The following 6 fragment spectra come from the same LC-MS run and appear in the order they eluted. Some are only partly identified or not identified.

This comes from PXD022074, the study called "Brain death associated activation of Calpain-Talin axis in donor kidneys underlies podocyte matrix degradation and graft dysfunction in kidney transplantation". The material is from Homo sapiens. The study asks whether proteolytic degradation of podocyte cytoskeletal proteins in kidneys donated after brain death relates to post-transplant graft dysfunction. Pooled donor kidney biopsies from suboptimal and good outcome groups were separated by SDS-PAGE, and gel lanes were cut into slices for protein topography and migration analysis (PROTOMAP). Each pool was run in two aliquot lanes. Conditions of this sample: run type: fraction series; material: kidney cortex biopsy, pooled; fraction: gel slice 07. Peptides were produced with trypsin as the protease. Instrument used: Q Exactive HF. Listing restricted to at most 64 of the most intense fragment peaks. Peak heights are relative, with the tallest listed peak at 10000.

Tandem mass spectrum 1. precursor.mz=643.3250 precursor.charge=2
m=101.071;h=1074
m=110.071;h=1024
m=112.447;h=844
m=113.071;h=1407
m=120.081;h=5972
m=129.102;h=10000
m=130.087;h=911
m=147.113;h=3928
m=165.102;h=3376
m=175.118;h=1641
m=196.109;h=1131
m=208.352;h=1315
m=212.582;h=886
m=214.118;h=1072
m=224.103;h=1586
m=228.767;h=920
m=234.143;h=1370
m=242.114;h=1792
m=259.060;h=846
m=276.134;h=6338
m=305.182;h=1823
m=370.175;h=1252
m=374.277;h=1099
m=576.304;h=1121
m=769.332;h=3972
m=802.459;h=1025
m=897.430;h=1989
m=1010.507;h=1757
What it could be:
1) FQLKGEYDASK | almost certain
Modified residues: none | Protein match: 17S U2 SnRNP complex component HTATSF1 (HTATSF1, O43719) | Taxon: Homo sapiens | Precursor neutral mass: 1284.635 Da
Assigned peaks: 147.113 -> y1, 234.143 -> y2, 305.182 -> y3, 769.332 -> y7, 897.430 -> y8, 1010.507 -> y9, 276.134 -> b2, 129.102 -> y1-H2O, 130.087 -> y1-NH3, 101.071 -> Q immonium, 120.081 -> F immonium

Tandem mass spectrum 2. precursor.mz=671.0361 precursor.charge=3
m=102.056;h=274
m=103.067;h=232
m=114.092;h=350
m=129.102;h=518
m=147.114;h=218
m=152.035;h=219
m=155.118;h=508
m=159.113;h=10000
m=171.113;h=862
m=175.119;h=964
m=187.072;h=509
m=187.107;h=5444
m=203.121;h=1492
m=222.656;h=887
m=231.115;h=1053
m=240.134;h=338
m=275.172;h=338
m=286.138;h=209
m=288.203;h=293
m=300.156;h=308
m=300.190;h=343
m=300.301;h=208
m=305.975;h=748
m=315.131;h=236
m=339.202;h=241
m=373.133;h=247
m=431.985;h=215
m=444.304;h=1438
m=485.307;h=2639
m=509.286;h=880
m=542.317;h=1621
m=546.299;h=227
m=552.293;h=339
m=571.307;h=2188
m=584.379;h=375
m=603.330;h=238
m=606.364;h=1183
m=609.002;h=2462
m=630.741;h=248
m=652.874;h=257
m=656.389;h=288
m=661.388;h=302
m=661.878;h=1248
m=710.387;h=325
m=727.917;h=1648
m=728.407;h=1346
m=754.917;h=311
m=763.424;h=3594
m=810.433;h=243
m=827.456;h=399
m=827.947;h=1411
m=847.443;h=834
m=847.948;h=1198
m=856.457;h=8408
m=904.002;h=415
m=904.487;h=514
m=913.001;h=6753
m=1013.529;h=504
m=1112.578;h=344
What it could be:
1) SVLGEADQKGSLVAPDRLR | almost certain
Modified residues: none | Protein match: Alanine--tRNA ligase, cytoplasmic (AARS1, P49588) | Taxon: Homo sapiens | Precursor neutral mass: 2010.086 Da
Assigned peaks: 175.119 -> y1, 288.203 -> y2, 444.304 -> y3, 222.656 -> y3(2+), 656.389 -> y5, 542.317 -> y10(2+), 606.364 -> y11(2+), 763.424 -> y14(2+), 827.947 -> y15(2+), 856.457 -> y16(2+), 571.307 -> y16(3+), 913.001 -> y17(2+), 609.002 -> y17(3+), 187.107 -> b2, 300.190 -> b3, 710.387 -> y6-NH3, 661.388 -> y12-H2O(2+), 661.878 -> y12-NH3(2+), 754.917 -> y14-NH3(2+), 847.948 -> y16-NH3(2+), 904.002 -> y17-H2O(2+), 904.487 -> y17-NH3(2+), 339.202 -> b4-H2O, 159.113 -> a2, 171.113 -> LG internal, 187.072 -> GE internal, 300.156 -> LGE internal, 315.131 -> ADQ internal, 373.133 -> GEAD internal, 102.056 -> E immonium
Probable second peptide in the scan: VMVDANEVPIQK [z=2] - 147.114 -> y1, 231.115 -> b2, 275.172 -> y2, 485.307 -> y4, 584.379 -> y5, 827.456 -> y7, 1013.529 -> y9

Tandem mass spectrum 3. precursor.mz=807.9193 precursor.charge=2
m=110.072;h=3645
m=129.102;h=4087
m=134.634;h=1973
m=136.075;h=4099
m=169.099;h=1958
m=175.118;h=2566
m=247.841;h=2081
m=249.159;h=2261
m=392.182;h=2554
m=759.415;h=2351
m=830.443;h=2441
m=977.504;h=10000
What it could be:
1) YLDFVFAVKNENR | highly likely
Modified residues: none | Protein match: Lysosome-associated membrane glycoprotein 2 (LAMP2, P13473) | Taxon: Homo sapiens | Precursor neutral mass: 1613.824 Da
Assigned peaks: 175.118 -> y1, 759.415 -> y6, 830.443 -> y7, 977.504 -> y8, 392.182 -> b3, 249.159 -> a2, 136.075 -> Y immonium

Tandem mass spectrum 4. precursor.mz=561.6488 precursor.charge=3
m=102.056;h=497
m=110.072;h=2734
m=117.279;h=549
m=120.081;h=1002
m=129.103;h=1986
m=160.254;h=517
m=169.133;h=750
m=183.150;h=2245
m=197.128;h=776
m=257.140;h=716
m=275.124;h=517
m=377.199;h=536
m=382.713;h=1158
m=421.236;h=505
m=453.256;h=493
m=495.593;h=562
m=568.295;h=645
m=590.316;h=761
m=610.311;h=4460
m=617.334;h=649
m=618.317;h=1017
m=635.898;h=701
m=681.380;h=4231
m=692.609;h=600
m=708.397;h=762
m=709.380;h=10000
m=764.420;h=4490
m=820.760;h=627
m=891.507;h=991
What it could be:
1) (pyro)-QRVWGVPIPVFHHK | highly likely
Modified residues: cyclisation to pyroglutamate on the N-terminus | Protein match: Isoleucine--tRNA ligase, mitochondrial (IARS2, Q9NSE4) | Taxon: Homo sapiens | Precursor neutral mass: 1681.925 Da
Assigned peaks: 421.236 -> y3, 568.295 -> y4, 764.420 -> y6, 382.713 -> y6(2+), 708.397 -> y12(2+), 610.311 -> b5, 709.380 -> b6, 129.103 -> y1-H2O, 681.380 -> a6, 169.133 -> VP-CO internal, 197.128 -> VP internal, 275.124 -> HH internal, 618.317 -> PVFHH internal, 110.072 -> H immonium, 120.081 -> F immonium

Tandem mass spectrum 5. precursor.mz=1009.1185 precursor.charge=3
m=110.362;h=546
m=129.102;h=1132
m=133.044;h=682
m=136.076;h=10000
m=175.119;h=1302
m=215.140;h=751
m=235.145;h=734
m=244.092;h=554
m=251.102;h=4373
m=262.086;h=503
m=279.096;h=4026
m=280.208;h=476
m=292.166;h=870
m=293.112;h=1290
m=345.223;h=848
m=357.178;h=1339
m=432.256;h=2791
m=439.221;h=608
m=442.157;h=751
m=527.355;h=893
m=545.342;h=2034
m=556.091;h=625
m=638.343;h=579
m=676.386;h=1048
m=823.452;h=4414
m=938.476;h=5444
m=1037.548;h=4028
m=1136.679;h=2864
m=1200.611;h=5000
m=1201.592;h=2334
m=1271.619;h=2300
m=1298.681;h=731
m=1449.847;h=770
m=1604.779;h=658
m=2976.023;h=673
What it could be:
1) DYYEC(cam)TGIYKEAC(cam)TAYVDFMISVAR | highly likely
Modified residues: carbamidomethylation on C5 and carbamidomethylation on C13 | Protein match: Neprilysin (MME, P08473) | Taxon: Homo sapiens | Precursor neutral mass: 3024.334 Da
Assigned peaks: 175.119 -> y1, 345.223 -> y3, 432.256 -> y4, 545.342 -> y5, 676.386 -> y6, 823.452 -> y7, 938.476 -> y8, 1037.548 -> y9, 1200.611 -> y10, 279.096 -> b2, 442.157 -> b3, 251.102 -> a2, 262.086 -> C(cam)T internal, 292.166 -> YK internal, 293.112 -> YE internal, 133.044 -> C(cam) immonium, 136.076 -> Y immonium

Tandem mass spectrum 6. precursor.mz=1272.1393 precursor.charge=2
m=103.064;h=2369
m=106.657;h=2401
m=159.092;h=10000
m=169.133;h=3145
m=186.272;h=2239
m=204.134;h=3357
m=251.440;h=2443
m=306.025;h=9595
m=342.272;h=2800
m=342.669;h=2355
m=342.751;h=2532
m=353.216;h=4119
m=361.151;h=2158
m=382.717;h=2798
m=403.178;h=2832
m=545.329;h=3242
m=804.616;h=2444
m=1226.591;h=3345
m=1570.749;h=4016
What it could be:
1) FSWSPVGVLMNVMQSATYLLDGK | about even
Precursor neutral mass: 2542.264 Da
Assigned peaks: 204.134 -> y2, 545.329 -> y5, 1226.591 -> y11, 1570.749 -> y14, 403.178 -> b3-H2O, 353.216 -> PVGV internal, 361.151 -> SWS internal, 159.092 -> W immonium